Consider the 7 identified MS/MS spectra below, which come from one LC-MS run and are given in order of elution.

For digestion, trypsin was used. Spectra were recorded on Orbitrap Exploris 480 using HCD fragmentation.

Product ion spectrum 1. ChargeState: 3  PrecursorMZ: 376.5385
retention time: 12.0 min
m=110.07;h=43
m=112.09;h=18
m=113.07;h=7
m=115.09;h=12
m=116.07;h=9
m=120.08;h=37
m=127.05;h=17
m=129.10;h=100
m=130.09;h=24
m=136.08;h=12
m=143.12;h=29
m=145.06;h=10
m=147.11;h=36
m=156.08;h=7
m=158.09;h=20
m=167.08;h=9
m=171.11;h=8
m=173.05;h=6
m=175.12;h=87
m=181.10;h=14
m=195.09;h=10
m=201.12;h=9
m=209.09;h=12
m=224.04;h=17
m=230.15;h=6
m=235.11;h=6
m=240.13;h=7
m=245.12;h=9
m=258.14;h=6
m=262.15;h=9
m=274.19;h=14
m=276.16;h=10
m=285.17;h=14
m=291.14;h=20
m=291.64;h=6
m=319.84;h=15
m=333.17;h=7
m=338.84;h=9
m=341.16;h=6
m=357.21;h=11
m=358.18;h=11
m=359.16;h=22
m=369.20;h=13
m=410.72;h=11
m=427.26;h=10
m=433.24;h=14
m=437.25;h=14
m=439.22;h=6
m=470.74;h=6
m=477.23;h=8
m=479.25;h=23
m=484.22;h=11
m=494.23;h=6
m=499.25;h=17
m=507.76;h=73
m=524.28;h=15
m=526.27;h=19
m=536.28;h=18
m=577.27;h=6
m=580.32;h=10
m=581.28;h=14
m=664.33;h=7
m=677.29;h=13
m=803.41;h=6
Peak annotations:
175.12  y(1) +R
276.16  y(2) +T
439.22  y(3) +Y
536.28  y(4) +P
664.33  y(5) +Q
410.72  y(6)++ +R
479.25  y(7)++ +H
319.84  y(7)+++
507.76  y(8)++ +G
338.84  y(8)+++
171.11  b(2) +LG
158.09  y(1)-NH3
803.41  y(6)-NH3
470.74  y(7)-NH3++
499.25  y(8)-NH3++
143.12  a(2)
110.07  imm(H)
112.09  imm(R-NH3)
136.08  imm(Y)
Peptide candidates:
  LGHRQPYTR (99%)
Modifications: none; Cleavages seen: 8 of 8; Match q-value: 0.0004; Order not fixed by the main ion series: none

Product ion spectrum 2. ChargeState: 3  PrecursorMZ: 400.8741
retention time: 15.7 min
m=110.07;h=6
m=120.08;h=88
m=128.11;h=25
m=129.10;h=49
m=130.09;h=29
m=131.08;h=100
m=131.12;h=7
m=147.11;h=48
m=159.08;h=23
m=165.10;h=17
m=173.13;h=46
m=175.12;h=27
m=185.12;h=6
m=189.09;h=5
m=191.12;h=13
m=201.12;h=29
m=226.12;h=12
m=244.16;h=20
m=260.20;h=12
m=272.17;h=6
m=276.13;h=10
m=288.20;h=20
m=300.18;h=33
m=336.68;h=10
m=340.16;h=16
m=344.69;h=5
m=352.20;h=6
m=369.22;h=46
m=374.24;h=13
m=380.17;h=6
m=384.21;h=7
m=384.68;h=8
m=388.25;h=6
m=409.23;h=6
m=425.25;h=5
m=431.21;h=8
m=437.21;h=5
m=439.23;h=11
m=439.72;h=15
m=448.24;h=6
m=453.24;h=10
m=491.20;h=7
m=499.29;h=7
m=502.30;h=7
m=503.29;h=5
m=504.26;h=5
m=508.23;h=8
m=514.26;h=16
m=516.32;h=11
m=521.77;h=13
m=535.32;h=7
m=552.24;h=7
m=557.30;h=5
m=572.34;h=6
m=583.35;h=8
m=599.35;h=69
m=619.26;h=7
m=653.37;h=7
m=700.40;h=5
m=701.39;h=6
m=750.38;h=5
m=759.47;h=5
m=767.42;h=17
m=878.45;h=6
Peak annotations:
147.11  y(1) +K
260.20  y(2) +L
388.25  y(3) +Q
516.32  y(4) +Q
653.37  y(5) +H
767.42  y(6) +N
384.21  y(6)++
448.24  y(7)++ +Q
521.77  y(8)++ +F
557.30  y(9)++ +A
159.08  b(2) +SA
129.10  y(1)-H2O
130.09  y(1)-NH3
499.29  y(4)-NH3
750.38  y(6)-NH3
878.45  y(7)-NH3
439.72  y(7)-NH3++
131.08  a(2)
380.17  int QNH
508.23  int QNHQ
110.07  imm(H)
120.08  imm(F)
Peptide candidates:
  SAFQNHQQLK (99%)
Modifications: none; Cleavages seen: 9 of 9; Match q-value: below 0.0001; Order not fixed by the main ion series: none

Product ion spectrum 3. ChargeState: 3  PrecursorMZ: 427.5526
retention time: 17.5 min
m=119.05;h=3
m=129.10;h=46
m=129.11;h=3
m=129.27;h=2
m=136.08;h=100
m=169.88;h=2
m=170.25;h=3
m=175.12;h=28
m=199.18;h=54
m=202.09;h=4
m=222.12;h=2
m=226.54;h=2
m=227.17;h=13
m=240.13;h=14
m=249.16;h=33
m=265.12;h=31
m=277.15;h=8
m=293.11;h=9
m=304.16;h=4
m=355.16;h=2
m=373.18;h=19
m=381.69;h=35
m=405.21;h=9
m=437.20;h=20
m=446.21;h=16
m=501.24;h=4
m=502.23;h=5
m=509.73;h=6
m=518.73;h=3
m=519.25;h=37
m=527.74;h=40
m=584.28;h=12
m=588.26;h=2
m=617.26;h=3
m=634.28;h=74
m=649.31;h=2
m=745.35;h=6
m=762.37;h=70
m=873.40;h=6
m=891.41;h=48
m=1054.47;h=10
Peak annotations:
175.12  y(1) +R
304.16  y(2) +E
405.21  y(3) +T
519.25  y(4) +N
634.28  y(5) +D
762.37  y(6) +K
381.69  y(6)++
891.41  y(7) +E
446.21  y(7)++
1054.47  y(8) +Y
527.74  y(8)++
584.28  y(9)++ +L
227.17  b(2) +IL
501.24  y(4)-H2O
502.23  y(4)-NH3
617.26  y(5)-NH3
745.35  y(6)-NH3
373.18  y(6)-NH3++
873.40  y(7)-H2O
437.20  y(7)-H2O++
518.73  y(8)-H2O++
199.18  a(2)
249.16  int LY-CO
265.12  int YE-CO
277.15  int LY
293.11  int YE
129.11  imm(R)
136.08  imm(Y)
Peptide candidates:
  ILYEKDNTER (99%)
Modifications: none; Cleavages seen: 9 of 9; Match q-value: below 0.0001; Order not fixed by the main ion series: none

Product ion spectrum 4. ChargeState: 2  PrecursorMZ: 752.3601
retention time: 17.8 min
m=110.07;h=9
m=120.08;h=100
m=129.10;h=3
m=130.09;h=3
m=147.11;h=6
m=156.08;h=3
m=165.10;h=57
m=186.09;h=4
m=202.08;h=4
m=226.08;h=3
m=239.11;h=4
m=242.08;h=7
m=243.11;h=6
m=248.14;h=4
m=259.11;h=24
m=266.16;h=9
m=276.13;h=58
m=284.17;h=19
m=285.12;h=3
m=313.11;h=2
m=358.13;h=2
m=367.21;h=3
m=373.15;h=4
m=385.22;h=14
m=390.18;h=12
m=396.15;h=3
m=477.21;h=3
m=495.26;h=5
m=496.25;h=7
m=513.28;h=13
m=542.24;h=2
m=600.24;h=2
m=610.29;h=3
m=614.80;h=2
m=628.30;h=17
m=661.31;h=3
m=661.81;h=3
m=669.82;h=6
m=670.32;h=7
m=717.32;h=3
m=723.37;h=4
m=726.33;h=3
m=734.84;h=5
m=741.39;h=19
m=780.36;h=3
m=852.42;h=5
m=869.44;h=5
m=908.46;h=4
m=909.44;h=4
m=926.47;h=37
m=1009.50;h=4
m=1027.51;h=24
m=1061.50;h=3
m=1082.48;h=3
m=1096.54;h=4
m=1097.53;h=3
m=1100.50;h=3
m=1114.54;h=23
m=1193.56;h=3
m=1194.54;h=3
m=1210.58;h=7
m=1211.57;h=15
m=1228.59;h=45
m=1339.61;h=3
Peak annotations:
147.11  y(1) +K
284.17  y(2) +H
385.22  y(3) +T
513.28  y(4) +Q
628.30  y(5) +D
741.39  y(6) +L
869.44  y(7) +Q
926.47  y(8) +G
1027.51  y(9) +T
1114.54  y(10) +S
1228.59  y(11) +N
614.80  y(11)++
276.13  b(2) +FQ
390.18  b(3) +N
477.21  b(4) +S
129.10  y(1)-H2O
130.09  y(1)-NH3
266.16  y(2)-H2O
367.21  y(3)-H2O
495.26  y(4)-H2O
496.25  y(4)-NH3
610.29  y(5)-H2O
723.37  y(6)-H2O
852.42  y(7)-NH3
908.46  y(8)-H2O
909.44  y(8)-NH3
1009.50  y(9)-H2O
1096.54  y(10)-H2O
1210.58  y(11)-H2O
1211.57  y(11)-NH3
669.82  y(12)-H2O++
670.32  y(12)-NH3++
259.11  b(2)-NH3
373.15  b(3)-NH3
248.14  a(2)
202.08  int NS
239.11  int TH
243.11  int QN
110.07  imm(H)
120.08  imm(F)
Peptide candidates:
  FQNSTGQLDQTHK (99%)
Modifications: none; Cleavages seen: 11 of 12; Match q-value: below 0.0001; Order not fixed by the main ion series: F1-Q2

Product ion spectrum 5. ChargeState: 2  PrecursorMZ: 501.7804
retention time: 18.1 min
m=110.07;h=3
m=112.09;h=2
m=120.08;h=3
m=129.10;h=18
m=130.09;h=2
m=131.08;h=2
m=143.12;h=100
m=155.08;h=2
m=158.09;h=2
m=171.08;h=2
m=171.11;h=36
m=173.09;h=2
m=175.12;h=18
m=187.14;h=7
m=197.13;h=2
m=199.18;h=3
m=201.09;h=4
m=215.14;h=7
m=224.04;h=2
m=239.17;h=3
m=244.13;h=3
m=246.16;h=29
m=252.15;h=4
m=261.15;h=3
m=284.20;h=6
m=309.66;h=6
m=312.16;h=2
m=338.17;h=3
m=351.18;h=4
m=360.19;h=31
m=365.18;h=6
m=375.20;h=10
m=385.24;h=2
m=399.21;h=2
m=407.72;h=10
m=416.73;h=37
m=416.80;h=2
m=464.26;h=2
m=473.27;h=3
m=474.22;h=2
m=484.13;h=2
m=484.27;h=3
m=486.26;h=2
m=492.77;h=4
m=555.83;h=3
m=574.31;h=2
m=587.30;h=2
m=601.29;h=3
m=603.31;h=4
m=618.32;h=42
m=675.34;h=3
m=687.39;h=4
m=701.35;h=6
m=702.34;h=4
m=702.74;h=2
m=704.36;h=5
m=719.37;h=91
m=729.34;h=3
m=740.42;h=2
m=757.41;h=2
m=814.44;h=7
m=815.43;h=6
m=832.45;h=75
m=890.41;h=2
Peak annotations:
175.12  y(1) +R
246.16  y(2) +A
375.20  y(3) +E
252.15  y(4)++ +K
618.32  y(5) +D
309.66  y(5)++
719.37  y(6) +T
360.19  y(6)++
832.45  y(7) +L
416.73  y(7)++
473.27  y(8)++ +I
171.11  b(2) +GI
284.20  b(3) +L
385.24  b(4) +T
757.41  b(7) +DKE
158.09  y(1)-NH3
486.26  y(4)-NH3
601.29  y(5)-NH3
701.35  y(6)-H2O
702.34  y(6)-NH3
351.18  y(6)-H2O++
814.44  y(7)-H2O
815.43  y(7)-NH3
407.72  y(7)-H2O++
464.26  y(8)-H2O++
143.12  a(2)
492.77  parent-H2O++
173.09  int EA-CO
187.14  int LT-CO
197.13  int LT-H2O
201.09  int EA
215.14  int LT
244.13  int DK
474.22  int TDKE
112.09  imm(R-NH3)
Peptide candidates:
  GILTDKEAR (99%)
Modifications: none; Cleavages seen: 8 of 8; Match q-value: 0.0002; Order not fixed by the main ion series: none

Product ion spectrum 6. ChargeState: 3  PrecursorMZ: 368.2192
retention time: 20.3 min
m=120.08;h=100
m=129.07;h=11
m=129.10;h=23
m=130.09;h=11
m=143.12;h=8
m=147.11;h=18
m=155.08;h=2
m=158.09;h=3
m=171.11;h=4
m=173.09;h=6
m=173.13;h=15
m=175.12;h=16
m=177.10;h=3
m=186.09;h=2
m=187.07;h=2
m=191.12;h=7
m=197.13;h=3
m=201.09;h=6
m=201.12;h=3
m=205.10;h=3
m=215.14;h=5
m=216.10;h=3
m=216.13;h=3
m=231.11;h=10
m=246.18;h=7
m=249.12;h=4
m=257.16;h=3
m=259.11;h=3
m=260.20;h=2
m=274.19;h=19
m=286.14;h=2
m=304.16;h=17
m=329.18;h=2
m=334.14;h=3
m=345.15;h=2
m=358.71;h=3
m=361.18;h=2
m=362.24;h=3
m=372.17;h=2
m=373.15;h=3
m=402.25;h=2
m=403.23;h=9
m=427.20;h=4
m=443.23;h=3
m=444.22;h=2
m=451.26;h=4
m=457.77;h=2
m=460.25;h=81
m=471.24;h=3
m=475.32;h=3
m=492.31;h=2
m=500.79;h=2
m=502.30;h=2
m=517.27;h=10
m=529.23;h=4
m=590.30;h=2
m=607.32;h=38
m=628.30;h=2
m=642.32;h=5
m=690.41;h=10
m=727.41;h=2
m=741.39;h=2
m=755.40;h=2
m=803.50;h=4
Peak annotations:
147.11  y(1) +K
362.24  y(3) +SK
475.32  y(4) +L
690.41  y(6) +SQ
803.50  y(7) +I
402.25  y(7)++
502.30  y(9)++ +AE
171.11  b(2) +VA
129.10  y(1)-H2O
130.09  y(1)-NH3
457.77  y(8)-H2O++
143.12  a(2)
Peptide candidates:
  VAEISQLSKK (90%)
Modifications: none; Cleavages seen: 7 of 9; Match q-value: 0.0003; Order not fixed by the main ion series: S5-Q6, S8-K9

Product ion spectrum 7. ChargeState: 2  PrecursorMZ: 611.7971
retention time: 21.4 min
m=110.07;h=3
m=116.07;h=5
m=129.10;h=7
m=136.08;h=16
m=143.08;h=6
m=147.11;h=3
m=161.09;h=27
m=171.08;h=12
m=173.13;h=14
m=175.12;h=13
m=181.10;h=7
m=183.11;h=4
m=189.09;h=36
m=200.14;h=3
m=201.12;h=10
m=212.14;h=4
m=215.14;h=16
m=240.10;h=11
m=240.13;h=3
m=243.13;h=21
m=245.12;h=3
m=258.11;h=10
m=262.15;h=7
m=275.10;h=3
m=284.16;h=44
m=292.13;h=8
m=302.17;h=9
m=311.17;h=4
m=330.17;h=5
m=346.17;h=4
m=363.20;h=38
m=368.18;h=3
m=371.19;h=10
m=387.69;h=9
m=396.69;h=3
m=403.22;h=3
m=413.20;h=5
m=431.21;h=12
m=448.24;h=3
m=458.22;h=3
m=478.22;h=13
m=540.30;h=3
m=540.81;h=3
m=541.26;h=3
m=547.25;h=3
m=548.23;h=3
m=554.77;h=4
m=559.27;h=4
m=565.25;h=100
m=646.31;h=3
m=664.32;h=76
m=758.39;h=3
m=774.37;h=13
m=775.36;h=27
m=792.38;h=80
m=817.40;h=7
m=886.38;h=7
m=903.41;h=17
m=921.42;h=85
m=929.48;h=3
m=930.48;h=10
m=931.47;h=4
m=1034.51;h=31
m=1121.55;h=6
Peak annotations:
175.12  y(1) +R
262.15  y(2) +S
363.20  y(3) +T
478.22  y(4) +D
565.25  y(5) +S
664.32  y(6) +V
792.38  y(7) +Q
396.69  y(7)++
921.42  y(8) +E
1034.51  y(9) +L
1121.55  y(10) +S
189.09  b(2) +TS
302.17  b(3) +L
431.21  b(4) +E
559.27  b(5) +Q
245.12  y(2)-NH3
346.17  y(3)-NH3
547.25  y(5)-H2O
548.23  y(5)-NH3
646.31  y(6)-H2O
774.37  y(7)-H2O
775.36  y(7)-NH3
387.69  y(7)-H2O++
903.41  y(8)-H2O
171.08  b(2)-H2O
284.16  b(3)-H2O
413.20  b(4)-H2O
541.26  b(5)-H2O
161.09  a(2)
403.22  a(4)
173.13  int SL-CO
183.11  int SL-H2O
201.12  int SL
215.14  int LE-CO
240.10  int EQ-H2O
243.13  int LE
258.11  int EQ
330.17  int SLE
371.19  int LEQ
458.22  int SLEQ
Peptide candidates:
  TSLEQVSDTSR (99%)
Modifications: none; Cleavages seen: 10 of 10; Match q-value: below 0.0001; Order not fixed by the main ion series: none